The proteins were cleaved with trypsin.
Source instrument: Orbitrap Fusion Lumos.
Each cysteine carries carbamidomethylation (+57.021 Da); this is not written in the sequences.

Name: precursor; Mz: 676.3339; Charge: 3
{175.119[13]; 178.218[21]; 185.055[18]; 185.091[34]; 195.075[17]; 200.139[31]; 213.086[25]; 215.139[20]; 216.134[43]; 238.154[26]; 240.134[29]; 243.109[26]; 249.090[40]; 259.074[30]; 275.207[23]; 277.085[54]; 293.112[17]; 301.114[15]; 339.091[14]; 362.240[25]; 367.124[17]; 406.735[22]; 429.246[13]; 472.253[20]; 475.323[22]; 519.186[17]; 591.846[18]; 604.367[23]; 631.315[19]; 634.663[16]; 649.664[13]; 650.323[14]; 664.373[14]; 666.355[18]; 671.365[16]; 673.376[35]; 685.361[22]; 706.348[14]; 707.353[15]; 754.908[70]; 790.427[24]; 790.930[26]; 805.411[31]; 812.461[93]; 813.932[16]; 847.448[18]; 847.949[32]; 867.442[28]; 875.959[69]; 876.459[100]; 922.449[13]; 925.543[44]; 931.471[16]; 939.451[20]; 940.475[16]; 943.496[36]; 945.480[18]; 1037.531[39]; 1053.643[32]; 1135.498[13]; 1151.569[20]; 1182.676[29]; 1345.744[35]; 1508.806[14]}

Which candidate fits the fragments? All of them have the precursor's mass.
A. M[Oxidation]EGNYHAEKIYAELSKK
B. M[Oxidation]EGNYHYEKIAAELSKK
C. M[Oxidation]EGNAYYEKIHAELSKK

Select C (M[Oxidation]EGNAYYEKIHAELSKK). How many b and y ions match? 9 for A, 9 for B and 20 for C.

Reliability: 0.99
Peak assignments: [(213.086, "b2-CH4SO"), (216.134, "int. SK"), (243.109, "int. GNA"), (249.090, "a2"), (259.074, "b2-H2O"), (275.207, "y2"), (277.085, "b2"), (293.112, "int. YE"), (301.114, "int. EGN"), (362.240, "y3"), (406.735, "y7 2+"), (475.323, "y4"), (519.186, "b5"), (591.846, "y10 2+"), (604.367, "y5"), (664.373, "y11-H2O 2+"), (673.376, "y11 2+"), (754.908, "y12 2+"), (790.427, "y13 2+"), (790.930, "y13 2+ isotope"), (812.461, "y7"), (847.448, "y14 2+"), (847.949, "y14 2+ isotope"), (867.442, "y15-NH3 2+"), (875.959, "y15 2+"), (876.459, "y15 2+ isotope"), (925.543, "y8"), (931.471, "y16-H2O 2+"), (940.475, "y16 2+"), (1053.643, "y9"), (1182.676, "y10"), (1345.744, "y11"), (1508.806, "y12")]